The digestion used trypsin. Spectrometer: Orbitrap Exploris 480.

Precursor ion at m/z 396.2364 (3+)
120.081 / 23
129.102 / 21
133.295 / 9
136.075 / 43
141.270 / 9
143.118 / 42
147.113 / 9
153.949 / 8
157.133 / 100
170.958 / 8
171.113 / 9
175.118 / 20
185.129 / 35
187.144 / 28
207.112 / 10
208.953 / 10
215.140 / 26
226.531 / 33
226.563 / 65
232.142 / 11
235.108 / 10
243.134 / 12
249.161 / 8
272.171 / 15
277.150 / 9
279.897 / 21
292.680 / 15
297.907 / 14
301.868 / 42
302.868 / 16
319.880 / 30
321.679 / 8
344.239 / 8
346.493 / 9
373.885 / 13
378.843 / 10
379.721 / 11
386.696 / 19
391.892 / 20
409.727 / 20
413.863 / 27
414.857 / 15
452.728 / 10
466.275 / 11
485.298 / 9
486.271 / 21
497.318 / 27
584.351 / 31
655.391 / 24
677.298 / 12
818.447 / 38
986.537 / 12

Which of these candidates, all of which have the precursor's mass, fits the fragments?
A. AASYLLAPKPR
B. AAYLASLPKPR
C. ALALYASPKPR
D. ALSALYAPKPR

Candidate C: ALALYASPKPR. How many b and y ions match? 4 for A, 4 for B, 11 for C and 5 for D.

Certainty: 0.99
Interpreted peaks: 136.075 (immonium Y), 157.133 (a2), 175.118 (y1), 185.129 (b2), 249.161 (y4^2), 272.171 (y2), 292.680 (y5^2), 409.727 (y7^2), 466.275 (y8^2), 497.318 (y4), 584.351 (y5), 655.391 (y6), 818.447 (y7)